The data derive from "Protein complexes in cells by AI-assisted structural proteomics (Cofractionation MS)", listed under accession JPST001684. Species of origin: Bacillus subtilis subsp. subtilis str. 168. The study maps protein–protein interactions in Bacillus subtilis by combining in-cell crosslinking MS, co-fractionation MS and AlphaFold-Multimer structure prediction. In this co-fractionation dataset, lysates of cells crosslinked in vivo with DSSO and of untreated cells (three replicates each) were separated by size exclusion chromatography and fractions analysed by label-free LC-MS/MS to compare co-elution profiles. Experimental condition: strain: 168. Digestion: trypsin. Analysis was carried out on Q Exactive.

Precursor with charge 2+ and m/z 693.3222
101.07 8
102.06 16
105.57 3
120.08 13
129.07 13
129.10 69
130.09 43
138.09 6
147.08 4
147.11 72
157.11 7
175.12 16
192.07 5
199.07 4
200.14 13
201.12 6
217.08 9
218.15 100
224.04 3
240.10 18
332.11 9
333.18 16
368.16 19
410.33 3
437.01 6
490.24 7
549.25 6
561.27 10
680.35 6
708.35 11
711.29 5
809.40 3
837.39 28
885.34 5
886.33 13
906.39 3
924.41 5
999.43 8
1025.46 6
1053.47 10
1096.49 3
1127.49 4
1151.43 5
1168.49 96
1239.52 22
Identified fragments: 147.11 y1 +K | 218.15 y2 +A | 333.18 y3 +D | 549.25 y5 +SE | 1025.46 y9 | 490.24 b4 | 561.27 b5 +A | 708.35 b6 +F | 837.39 b7 +E | 924.41 b8 +S | 1053.47 b9 +E | 1168.49 b10 +D | 1239.52 b11 +A | 129.10 y1-H2O | 130.09 y1-NH3 | 200.14 y2-H2O | 201.12 y2-NH3 | 906.39 b8-H2O | 809.40 a7 | 199.07 ES-H2O internal | 217.08 ES internal | 332.11 SED internal | 102.06 E immonium | 120.08 F immonium
Candidate sequences:
1. RFGEAFESEDAK	99%
Mods: none
Calculated monoisotopic mass: 1384.6259 Da
Matched intensity: 78%
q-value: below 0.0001
From protein: Probable enoyl-CoA hydratase (fadB, P94549)
Taxon: Bacillus subtilis
Measured neutral mass: 1384.630 Da
Residues whose order the peaks leave open: R1-G3